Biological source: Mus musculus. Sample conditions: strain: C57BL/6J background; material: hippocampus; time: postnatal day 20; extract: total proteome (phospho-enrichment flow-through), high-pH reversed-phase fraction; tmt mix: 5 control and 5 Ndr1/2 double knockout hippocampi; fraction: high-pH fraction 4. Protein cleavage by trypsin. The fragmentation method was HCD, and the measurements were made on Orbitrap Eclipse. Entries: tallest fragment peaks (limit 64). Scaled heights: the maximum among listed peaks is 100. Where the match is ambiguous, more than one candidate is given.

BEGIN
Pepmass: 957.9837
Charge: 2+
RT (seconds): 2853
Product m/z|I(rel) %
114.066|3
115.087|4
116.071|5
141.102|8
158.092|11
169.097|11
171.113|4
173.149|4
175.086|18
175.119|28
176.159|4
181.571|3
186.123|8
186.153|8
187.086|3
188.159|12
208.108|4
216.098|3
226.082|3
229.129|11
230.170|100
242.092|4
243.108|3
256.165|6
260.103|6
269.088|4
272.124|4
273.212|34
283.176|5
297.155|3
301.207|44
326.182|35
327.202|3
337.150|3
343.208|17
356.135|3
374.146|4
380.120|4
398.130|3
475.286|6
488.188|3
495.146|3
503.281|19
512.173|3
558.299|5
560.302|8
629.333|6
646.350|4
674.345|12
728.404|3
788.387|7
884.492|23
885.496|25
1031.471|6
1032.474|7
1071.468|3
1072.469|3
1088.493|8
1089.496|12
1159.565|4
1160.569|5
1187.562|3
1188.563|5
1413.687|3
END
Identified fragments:
175.119,y1 +R
343.208,y3 +PA
558.299,y5 +SQ
629.333,y6 +A
728.404,y7 +V
884.492,y9 +GV
301.207,b1 +[+229.1629]-A
503.281,b2 +W[+15.9949]
560.302,b3 +G
674.345,b4 +N
788.387,b5 +N
1031.471,b7 +QD
1088.493,b8 +G
1187.562,b9 +V
158.092,y1-NH3
229.129,y2-NH3
326.182,y3-NH3
1071.468,b8-NH3
273.212,a1
475.286,a2
646.350,a4
1159.565,a9
141.102,internal-PA-CO
169.097,internal-PA
171.113,internal-VA
216.098,internal-SQ
243.108,internal-NQ
256.165,internal-GVV
260.103,internal-W[+15.9949]G
272.124,internal-DGV
297.155,internal-QPA
327.202,internal-GVVA
374.146,internal-W[+15.9949]GN
488.188,internal-W[+15.9949]GNN
230.170,whole tag
885.496,y9 isotope
1032.474,b7 isotope
1072.469,b8-NH3 isotope
1160.569,a9 isotope
Candidate: [+229.1629]-AW[+15.9949]GNNQDGVVASQPAR (confidence 90%)
Molecular formula: C78[13C]4H128N25[15N]O27
Precursor mass error: -1.0 ppm
Share of listed intensity explained: 79%
Species: Mus musculus
Measured neutral mass: 1913.953 Da